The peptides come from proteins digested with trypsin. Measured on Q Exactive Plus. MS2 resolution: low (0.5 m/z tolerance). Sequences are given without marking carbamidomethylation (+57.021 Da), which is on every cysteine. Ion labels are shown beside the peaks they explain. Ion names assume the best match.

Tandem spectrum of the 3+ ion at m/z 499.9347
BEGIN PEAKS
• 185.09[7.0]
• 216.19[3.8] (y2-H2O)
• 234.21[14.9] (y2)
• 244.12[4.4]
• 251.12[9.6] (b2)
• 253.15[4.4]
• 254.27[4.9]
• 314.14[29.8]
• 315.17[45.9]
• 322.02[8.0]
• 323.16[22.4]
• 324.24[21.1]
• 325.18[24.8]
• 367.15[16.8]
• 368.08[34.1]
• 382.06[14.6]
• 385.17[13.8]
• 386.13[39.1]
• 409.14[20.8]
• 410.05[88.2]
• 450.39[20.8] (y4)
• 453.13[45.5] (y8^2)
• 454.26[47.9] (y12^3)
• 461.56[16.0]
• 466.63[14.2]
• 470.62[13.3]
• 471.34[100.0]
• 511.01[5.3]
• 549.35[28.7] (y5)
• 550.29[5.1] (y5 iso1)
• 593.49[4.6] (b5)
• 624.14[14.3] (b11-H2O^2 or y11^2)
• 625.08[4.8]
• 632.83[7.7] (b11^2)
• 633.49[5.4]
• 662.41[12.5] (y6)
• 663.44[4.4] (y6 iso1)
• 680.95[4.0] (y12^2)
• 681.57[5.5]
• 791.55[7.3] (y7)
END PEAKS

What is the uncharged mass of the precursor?
With 1.00728 as the proton mass, (m/z − 1.00728) × 3 = 1496.782 Da.

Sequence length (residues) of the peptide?
13 amino acid residues.

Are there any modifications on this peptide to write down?
No reportable modification.

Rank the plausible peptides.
{"HIKDVNELVSESK": 0.99}

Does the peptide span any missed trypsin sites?
The number of missed sites is 1: after K3.

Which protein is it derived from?
Heme-based aerotactic transducer HemAT (hemAT, O07621), residues 359 to 371.

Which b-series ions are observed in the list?
b2, b5 and b11.